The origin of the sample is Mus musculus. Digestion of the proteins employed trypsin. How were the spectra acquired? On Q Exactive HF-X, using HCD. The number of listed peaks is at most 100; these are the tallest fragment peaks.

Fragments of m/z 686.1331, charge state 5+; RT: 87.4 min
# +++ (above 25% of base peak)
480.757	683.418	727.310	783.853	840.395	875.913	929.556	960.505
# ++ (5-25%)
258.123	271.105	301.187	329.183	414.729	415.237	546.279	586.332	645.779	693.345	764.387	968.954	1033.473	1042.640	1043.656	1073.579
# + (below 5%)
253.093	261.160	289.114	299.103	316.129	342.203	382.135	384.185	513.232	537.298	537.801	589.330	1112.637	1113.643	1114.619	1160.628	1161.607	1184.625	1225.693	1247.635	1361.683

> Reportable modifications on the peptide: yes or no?
No, there is none to report.

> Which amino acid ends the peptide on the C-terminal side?
Arginine (R).

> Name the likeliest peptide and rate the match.
REEMTDDRAWYLIAWENSSIPVAFSHFR, almost certain, 99%

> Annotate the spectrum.
258.123 internal AW
271.105 internal NSS-H2O
289.114 internal NSS
316.129 internal WE
415.237 internal PVAF
480.757 y8++
537.298 y9++
537.801 y9++ isotope
546.279 y4
645.779 b10++
693.345 y5
727.310 b11++
764.387 y6
783.853 b12++
840.395 b13++
875.913 b14++
960.505 y8
968.954 b15++
1033.473 b16++
1073.579 y9
1160.628 y10
1361.683 y12

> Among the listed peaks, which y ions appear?
y4, y5, y6, y8, y9, y10 and y12.